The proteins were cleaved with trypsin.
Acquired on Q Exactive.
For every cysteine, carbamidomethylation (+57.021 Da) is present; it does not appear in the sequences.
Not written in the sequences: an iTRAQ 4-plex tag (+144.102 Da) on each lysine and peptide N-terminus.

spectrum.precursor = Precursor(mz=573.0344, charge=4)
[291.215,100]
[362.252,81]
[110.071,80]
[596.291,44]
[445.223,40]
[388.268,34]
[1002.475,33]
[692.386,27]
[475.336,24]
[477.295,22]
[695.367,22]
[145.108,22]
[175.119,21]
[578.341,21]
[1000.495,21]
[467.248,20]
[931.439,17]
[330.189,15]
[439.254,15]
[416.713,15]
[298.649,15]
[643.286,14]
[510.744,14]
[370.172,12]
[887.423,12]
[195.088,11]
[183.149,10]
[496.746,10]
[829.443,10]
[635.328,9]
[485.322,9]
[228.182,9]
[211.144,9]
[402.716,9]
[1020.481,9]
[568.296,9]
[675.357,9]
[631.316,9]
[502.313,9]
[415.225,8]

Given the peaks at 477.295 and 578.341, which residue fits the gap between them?
Difference 101.046, in line with threonine (T) (residue mass 101.048).

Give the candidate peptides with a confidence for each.
GQHEVHGMPSANAHNTWK, 0.99

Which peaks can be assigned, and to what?
110.07 = H immonium, 145.11 = tag ion, 195.09 = internal-HG, 291.22 = y1, 298.65 = b4++, 330.19 = b2, 370.17 = internal-PSAN, 415.23 = y5++, 416.71 = b6++, 439.25 = a3, 445.22 = b7++, 467.25 = b3, 477.30 = y2, 510.74 = b8++, 568.30 = a4, 578.34 = y3, 596.29 = b4, 635.33 = y10++, 675.36 = y4-NH3, 692.39 = y4, 829.44 = y5, 1002.48 = b8-H2O, 1020.48 = b8

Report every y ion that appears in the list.
y1, y2, y3, y4, y5 and y10.

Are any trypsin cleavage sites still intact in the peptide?
None were missed.

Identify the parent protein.
Stromal cell-derived factor 2-like protein 1 (Sdf2l1, Q9ESP1), residues 184 to 201.